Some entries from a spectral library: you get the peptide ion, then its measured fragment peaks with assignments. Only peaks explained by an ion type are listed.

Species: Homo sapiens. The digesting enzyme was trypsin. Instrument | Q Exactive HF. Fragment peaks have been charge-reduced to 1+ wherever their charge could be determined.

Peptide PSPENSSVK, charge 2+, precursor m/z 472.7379
147.113 46 y(1)
157.097 51 a(2)
167.081 18 b(2)-H2O
185.092 28 b(2)
254.149 72 a(3)
282.144 21 b(3)
534.285 100 y(5)
645.317 44 y(6)-H2O
663.332 38 y(6)
Certainty: strong, 95%

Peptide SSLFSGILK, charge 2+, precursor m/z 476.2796
147.076 43 a(2)
147.112 37 y(1)
171.112 8 int. GI
173.128 39 int. SL-CO
175.071 30 b(2)
183.111 7 int. SL-H2O
201.123 12 int. SL
233.164 21 int. LF-CO
242.186 14 y(2)-H2O
258.144 20 int. SGI
260.196 35 y(2)
261.159 10 int. LF
270.143 16 b(3)-H2O
274.119 9 int. FSG-H2O
288.154 6 b(3)
292.129 13 int. FSG
371.228 8 int. SGIL
405.212 19 int. LFSG
430.302 16 y(4)
517.333 47 y(5)
646.396 7 y(6)-H2O
664.400 100 y(6)
777.489 32 y(7)
Certainty: very strong, 99%

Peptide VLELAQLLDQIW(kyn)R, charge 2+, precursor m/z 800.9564
175.119 38 y(1)
185.165 54 a(2)
213.159 64 b(2)
215.139 37 int. LE-CO
243.133 37 int. LE
342.201 53 b(3)
365.196 22 y(2)
606.333 48 y(4)
721.359 22 y(5)
834.440 100 y(6)
947.530 43 y(7)
1075.572 52 y(8)
1146.623 60 y(9)
Certainty: strong, 90%